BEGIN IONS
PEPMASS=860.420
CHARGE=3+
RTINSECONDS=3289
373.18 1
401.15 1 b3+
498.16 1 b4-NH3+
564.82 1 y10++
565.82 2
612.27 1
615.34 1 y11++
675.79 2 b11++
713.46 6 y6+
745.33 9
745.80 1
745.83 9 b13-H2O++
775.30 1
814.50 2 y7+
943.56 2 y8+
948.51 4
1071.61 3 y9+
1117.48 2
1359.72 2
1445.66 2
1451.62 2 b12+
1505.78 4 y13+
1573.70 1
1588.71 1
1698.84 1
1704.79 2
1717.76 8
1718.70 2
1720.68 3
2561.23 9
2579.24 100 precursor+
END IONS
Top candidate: C[Pyro-carbamidomethyl]KENGQNFLFETGQETPVTLKR
Match confidence: 40%
Other candidates: other 60%
Precursor neutral mass: 2578.238 Da

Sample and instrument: Enzymatic digestion was performed using trypsin.